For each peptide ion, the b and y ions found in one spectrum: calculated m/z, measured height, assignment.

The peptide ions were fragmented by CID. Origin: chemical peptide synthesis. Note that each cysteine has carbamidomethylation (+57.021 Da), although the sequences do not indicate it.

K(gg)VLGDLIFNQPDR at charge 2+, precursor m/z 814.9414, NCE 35
290.15;3% y2 / 342.21;20% b2 / 370.72;7% b6^2+ / 387.20;49% y3 / 427.26;6% b7^2+ / 445.23;3% y7^2+ / 455.30;39% b3 / 500.79;2% b8^2+
512.32;39% b4 / 515.26;18% y4 / 557.82;3% b9^2+ / 559.29;7% y9^2+ / 587.80;11% y10^2+ / 621.85;3% b10^2+ / 627.35;30% b5 / 629.30;58% y5
644.34;14% y11^2+ / 670.37;4% b11^2+ / 693.87;14% y12^2+ / 727.89;11% b12^2+ / 740.43;33% b6 / 776.37;100% y6 / 853.51;47% b7 / 889.45;42% y7
1000.58;36% b8 / 1002.54;27% y8 / 1114.63;17% b9 / 1117.56;16% y9 / 1174.59;70% y10 / 1242.68;40% b10 / 1287.67;85% y11 / 1386.74;3% y12
1454.76;13% b12

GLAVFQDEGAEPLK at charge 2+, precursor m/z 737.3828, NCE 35
242.15;12% b3 / 260.20;1% y2 / 341.22;15% b4 / 357.25;37% y3 / 372.20;2% y7^2+ / 429.71;1% y8^2+ / 486.29;21% y4 / 488.29;20% b5
493.74;2% y9^2+ / 557.33;9% y5 / 567.28;16% y10^2+ / 614.35;25% y6 / 616.35;22% b6 / 652.33;33% y12^2+ / 708.87;16% y13^2+ / 743.39;9% y7
858.42;43% y8 / 860.41;9% b8 / 917.44;11% b9 / 986.48;50% y9 / 988.47;20% b10 / 1117.52;39% b11 / 1133.55;100% y10 / 1214.57;4% b12
1232.62;14% y11 / 1303.65;4% y12 / 1327.65;10% b13

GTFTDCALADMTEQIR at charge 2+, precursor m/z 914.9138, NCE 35
288.20;3% y2 / 407.19;2% b4 / 416.26;14% y3 / 522.22;4% b5 / 538.77;1% y9^2+ / 545.30;24% y4 / 646.35;30% y5 / 654.31;4% y11^2+
682.25;5% b6 / 753.29;12% b7 / 762.35;6% y13^2+ / 777.39;31% y6 / 835.88;9% y14^2+ / 866.37;31% b8 / 886.40;2% y15^2+ / 892.42;100% y7
937.41;16% b9 / 963.46;100% y8 / 1052.44;15% b10 / 1076.54;46% y9 / 1147.58;22% y10 / 1183.48;13% b11 / 1284.52;12% b12 / 1307.61;23% y11
1413.57;11% b13 / 1422.64;9% y12 / 1523.68;9% y13 / 1541.62;8% b14 / 1654.71;23% b15

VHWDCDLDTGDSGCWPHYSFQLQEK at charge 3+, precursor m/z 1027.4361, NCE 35
404.21;2% y3 / 423.21;7% b3 / 517.30;2% y4 / 538.24;5% b4 / 571.73;2% b9^2+ / 590.29;5% y9^2+ / 600.24;1% b10^2+ / 638.82;6% y10^2+
645.36;5% y5 / 657.76;1% b11^2+ / 698.27;3% b5 / 731.86;2% y11^2+ / 792.43;4% y6 / 811.87;2% y12^2+ / 813.30;9% b6 / 840.39;4% y13^2+
879.46;13% y7 / 883.90;38% y14^2+ / 902.84;5% b15^2+ / 926.38;6% b7 / 941.41;5% y15^2+ / 969.93;7% y16^2+ / 1019.89;5% b17^2+ / 1020.45;2% y17^2+
1041.41;10% b8 / 1042.52;14% y8 / 1077.96;14% y18^2+ / 1101.43;1% b18^2+ / 1134.50;15% y19^2+ / 1142.46;5% b9 / 1144.94;2% b19^2+ / 1179.58;4% y9
1192.02;9% y20^2+ / 1272.03;5% y21^2+ / 1276.63;21% y10 / 1282.51;8% b21^2+ / 1314.51;10% b11 / 1329.55;24% y22^2+ / 1401.54;2% b12 / 1403.08;2% b23^2+
1422.59;100% y23^2+ / 1458.56;2% b13 / 1462.71;4% y11 / 1467.60;6% b24^2+ / 1618.59;3% b14 / 1766.80;3% y14 / 1804.67;3% b15

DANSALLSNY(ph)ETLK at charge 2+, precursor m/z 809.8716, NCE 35
301.11;1% b3 / 361.24;3% y3 / 388.15;3% b4 / 459.18;8% b5 / 490.29;4% y4 / 572.27;17% b6 / 659.82;3% y11^2+ / 685.35;23% b7
716.84;8% y12^2+ / 733.32;10% y5 / 752.36;5% y13^2+ / 772.38;9% b8 / 847.36;20% y6 / 886.43;2% b9 / 934.39;100% y7 / 1047.48;56% y8
1129.46;4% b10 / 1160.56;38% y9 / 1231.60;9% y10 / 1258.50;4% b11 / 1318.63;4% y11 / 1359.55;3% b12 / 1472.63;6% b13

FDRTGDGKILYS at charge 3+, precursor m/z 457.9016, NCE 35
263.10;2% b2 / 269.11;9% y2 / 346.65;11% b6^2+ / 375.16;2% b7^2+ / 398.22;1% y7^2+ / 419.20;2% b3 / 426.73;2% y8^2+ / 439.21;29% b8^2+
495.75;9% b9^2+ / 520.25;5% b4 / 552.30;27% b10^2+ / 555.30;15% y10^2+ / 577.27;12% b5 / 612.81;15% y11^2+ / 633.83;100% b11^2+ / 680.40;5% y6
692.30;10% b6 / 749.32;2% b7

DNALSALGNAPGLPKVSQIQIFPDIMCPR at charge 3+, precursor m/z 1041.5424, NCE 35
396.18;2% y6^2+ / 432.20;3% y3 / 444.71;5% y7^2+ / 501.23;2% b5 / 518.24;3% y8^2+ / 563.24;5% y4 / 572.27;4% b6 / 638.81;3% y10^2+
676.33;19% y5 / 685.35;5% b7 / 695.35;3% y11^2+ / 710.38;5% b15^2+ / 742.37;4% b8 / 759.38;2% y12^2+ / 759.92;5% b16^2+ / 791.35;11% y6
802.90;2% y13^2+ / 803.43;3% b17^2+ / 852.43;4% y14^2+ / 856.42;7% b9 / 867.46;13% b18^2+ / 888.41;48% y7 / 916.48;4% y15^2+ / 924.00;9% b19^2+
927.45;39% b10 / 965.01;29% y16^2+ / 988.03;15% b20^2+ / 1021.55;12% y17^2+ / 1024.51;11% b11 / 1035.47;6% y8 / 1050.06;3% y18^2+ / 1081.53;6% b12
1098.59;100% y19^2+ / 1118.11;37% b22^2+ / 1134.11;28% y20^2+ / 1148.56;19% y9 / 1166.64;4% b23^2+ / 1191.13;8% y21^2+ / 1194.61;14% b13 / 1219.64;43% y22^2+
1224.15;12% b24^2+ / 1276.62;45% y10 / 1280.69;7% b25^2+ / 1291.66;6% b14 / 1311.70;18% y24^2+ / 1346.21;7% b26^2+ / 1355.21;16% y25^2+ / 1389.70;8% y11
1411.76;5% y26^2+ / 1419.76;3% b15 / 1447.28;3% y27^2+ / 1474.75;3% b28^2+ / 1504.30;2% y28^2+ / 1517.76;3% y12 / 1518.83;3% b16 / 1604.79;2% y13
1605.86;3% b17 / 1733.92;2% b18 / 1847.00;2% b19

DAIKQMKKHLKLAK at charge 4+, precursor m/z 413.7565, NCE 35
147.11;3% y1 / 187.07;7% b2 / 218.15;2% y2 / 286.71;8% y5^2+ / 300.16;2% b3 / 322.56;2% y8^3+ / 331.23;7% y3 / 355.24;7% y6^2+
360.87;2% b9^3+ / 366.24;2% y9^3+ / 398.57;5% b10^3+ / 419.29;2% y7^2+ / 441.26;16% b11^3+ / 451.62;38% y11^3+ / 459.33;5% y4 / 472.27;4% b8^2+
478.96;5% b12^3+ / 483.33;21% y8^2+ / 489.32;100% y12^3+ / 502.64;32% b13^3+ / 513.00;14% y13^3+ / 540.80;5% b9^2+ / 548.85;4% y9^2+ / 556.31;2% b5
572.41;2% y5 / 597.34;4% b10^2+ / 612.88;8% y10^2+ / 661.39;3% b11^2+ / 676.93;3% y11^2+ / 709.47;3% y6

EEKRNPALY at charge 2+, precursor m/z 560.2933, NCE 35
182.08;7% y1 / 259.09;3% b2 / 295.17;23% y2 / 413.21;5% b7^2+ / 431.25;100% y7^2+ / 463.26;12% y4 / 469.76;47% b8^2+ / 495.77;31% y8^2+
543.29;15% b4 / 657.33;12% b5 / 733.40;7% y6 / 754.38;1% b6 / 825.42;21% b7 / 861.49;4% y7 / 938.51;3% b8

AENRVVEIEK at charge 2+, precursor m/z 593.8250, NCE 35
276.16;8% y2 / 285.65;1% b5^2+ / 389.24;23% y3 / 399.71;1% b7^2+ / 456.25;6% b8^2+ / 471.23;6% b4 / 493.79;100% y8^2+ / 518.28;14% y4
520.77;6% b9^2+ / 558.31;1% y9^2+ / 570.30;9% b5 / 617.35;3% y5 / 669.37;22% b6 / 716.42;5% y6 / 798.41;61% b7 / 911.49;44% b8
986.56;2% y8 / 1040.54;51% b9

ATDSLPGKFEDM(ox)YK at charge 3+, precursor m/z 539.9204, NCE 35
173.09;4% b2 / 288.12;1% b3 / 375.15;1% b4 / 424.68;1% y6^2+ / 457.21;3% y3 / 488.24;10% b5 / 517.24;1% y8^2+ / 565.76;39% y9^2+
572.24;3% y4 / 622.30;7% y10^2+ / 665.82;19% y11^2+ / 723.33;100% y12^2+ / 773.86;7% y13^2+ / 848.35;1% y6